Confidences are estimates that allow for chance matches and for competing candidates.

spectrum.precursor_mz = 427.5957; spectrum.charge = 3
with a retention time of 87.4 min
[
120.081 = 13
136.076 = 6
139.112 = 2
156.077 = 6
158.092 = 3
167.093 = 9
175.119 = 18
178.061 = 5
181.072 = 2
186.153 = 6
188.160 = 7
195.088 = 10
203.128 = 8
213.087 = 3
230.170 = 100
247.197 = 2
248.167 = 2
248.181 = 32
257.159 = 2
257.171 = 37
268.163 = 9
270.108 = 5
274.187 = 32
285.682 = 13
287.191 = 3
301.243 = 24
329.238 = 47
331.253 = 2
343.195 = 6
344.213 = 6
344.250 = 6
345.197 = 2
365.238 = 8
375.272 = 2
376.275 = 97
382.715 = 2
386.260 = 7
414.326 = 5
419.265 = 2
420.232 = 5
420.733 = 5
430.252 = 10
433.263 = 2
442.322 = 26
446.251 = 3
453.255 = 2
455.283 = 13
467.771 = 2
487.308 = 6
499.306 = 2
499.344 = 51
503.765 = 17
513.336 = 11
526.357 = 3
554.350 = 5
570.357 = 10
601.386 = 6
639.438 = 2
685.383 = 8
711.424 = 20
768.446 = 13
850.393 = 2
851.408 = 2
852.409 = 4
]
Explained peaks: 376.275 y1+ +K[TMT6plex], 513.336 y2+ +H, 257.171 y2++, 570.357 y3+ +G, 285.682 y3++, 685.383 y4+ +D, 343.195 y4++, 420.232 y6++ +GP, 329.238 b1+ +[TMT6plex]-V, 442.322 b2+ +I, 499.344 b3+ +G, 711.424 b5+ +PD, 768.446 b6+ +G, 453.255 b7++ +H, 382.715 y5-H2O++, 467.771 y7-H2O++, 301.243 a1+, 414.326 a2+, 167.093 int(GH-CO), 195.088 int(GH), 213.087 int(PD), 268.163 int(IGP), 270.108 int(GPD), 230.170 whole tag, 420.733 y6++ iso1
First choice: [TMT6plex]-VIGPDGHK[TMT6plex]
Estimated probability: 99%
Modifications: a TMT 6/10/11-plex tag on the N-terminus and a TMT 6/10/11-plex tag on K8 | Explained intensity: 66% | Precursor neutral mass: 1279.765 Da

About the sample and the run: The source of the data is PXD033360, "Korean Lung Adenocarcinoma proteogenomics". Derived from Homo sapiens. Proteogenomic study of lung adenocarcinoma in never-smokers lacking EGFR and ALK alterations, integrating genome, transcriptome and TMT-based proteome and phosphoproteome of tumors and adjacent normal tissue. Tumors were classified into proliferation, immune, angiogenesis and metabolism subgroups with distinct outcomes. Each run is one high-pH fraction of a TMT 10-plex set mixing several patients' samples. Sample details: material: lung tissue; clinical group: never-smoker lung adenocarcinoma without EGFR or ALK alteration; extract: tryptic peptides, high-pH reversed-phase fraction, global proteome; fraction: 3. The digestion used trypsin. Setup: Q Exactive, HCD.